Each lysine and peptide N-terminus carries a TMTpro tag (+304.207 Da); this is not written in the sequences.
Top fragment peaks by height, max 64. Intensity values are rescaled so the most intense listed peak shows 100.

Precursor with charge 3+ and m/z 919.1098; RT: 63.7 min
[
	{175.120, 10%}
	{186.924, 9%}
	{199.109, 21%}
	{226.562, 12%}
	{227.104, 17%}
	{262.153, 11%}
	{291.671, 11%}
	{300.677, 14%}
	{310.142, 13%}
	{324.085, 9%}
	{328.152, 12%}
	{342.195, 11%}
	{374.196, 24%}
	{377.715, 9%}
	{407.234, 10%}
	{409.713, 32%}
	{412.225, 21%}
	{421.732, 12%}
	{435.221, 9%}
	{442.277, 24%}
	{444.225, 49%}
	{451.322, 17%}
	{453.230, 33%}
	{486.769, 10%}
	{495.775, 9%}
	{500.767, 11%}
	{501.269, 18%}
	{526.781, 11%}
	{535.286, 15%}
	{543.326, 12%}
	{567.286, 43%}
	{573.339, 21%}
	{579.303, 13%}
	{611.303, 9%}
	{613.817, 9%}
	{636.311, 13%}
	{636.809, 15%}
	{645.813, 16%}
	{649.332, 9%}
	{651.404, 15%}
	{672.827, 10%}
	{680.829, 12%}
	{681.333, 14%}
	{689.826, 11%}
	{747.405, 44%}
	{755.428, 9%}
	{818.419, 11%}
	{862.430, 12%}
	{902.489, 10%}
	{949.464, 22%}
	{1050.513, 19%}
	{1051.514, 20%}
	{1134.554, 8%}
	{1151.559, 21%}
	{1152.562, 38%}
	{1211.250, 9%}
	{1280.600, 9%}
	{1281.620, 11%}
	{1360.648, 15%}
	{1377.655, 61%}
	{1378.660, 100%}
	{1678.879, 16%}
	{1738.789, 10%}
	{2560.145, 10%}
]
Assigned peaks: 175.120 = y1+ +R | 262.153 = y2+ +S | 573.339 = y5+ +PTL | 747.405 = y7+ +SS | 862.430 = y8+ +D | 949.464 = y9+ +S | 1050.513 = y10+ +T | 1151.559 = y11+ +T | 1280.600 = y12+ +E | 1377.655 = y13+ +P | 442.277 = b1+ +H | 543.326 = b2+ +T | 300.677 = b3++ +G | 374.196 = b4++ +M[Oxidation] | 818.419 = b5+ +A | 409.713 = b5++ | 453.230 = b6++ +S | 567.286 = b8++ +ID | 1378.660 = b11+ +SSA | 291.671 = b3-H2O++ | 444.225 = b6-H2O++ | 500.767 = b7-H2O++ | 1360.648 = b11-H2O+ | 680.829 = b11-H2O++ | 199.109 = PT internal | 227.104 = PE internal | 310.142 = PET-H2O internal | 328.152 = PET internal | 681.333 = b11-H2O++ isotope | 1051.514 = y10+ isotope
Assignment: HTGM[Oxidation]ASIDSSAPETTSDSSPTLSR
Estimated confidence: very high
Modified residues: oxidation on M4; Molecular formula: C105[13C]7H184N30[15N]2O46S; Precursor mass error: +5.0 ppm; Share of listed intensity explained: 63%; Bonds covered: 17 of 23; Protein match: Zinc finger SWIM domain-containing protein 8 (Zswim8, Q3UHH1); Location: 1140-1163; Organism: Mus musculus; Measured neutral mass: 2754.308 Da

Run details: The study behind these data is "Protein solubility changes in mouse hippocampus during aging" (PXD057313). Organism(s): Mus musculus. The sample: run type: fraction series; material: hippocampus; fraction: 27. The digestion used trypsin. MS2 spectra: HCD, acquired on Orbitrap Exploris 480.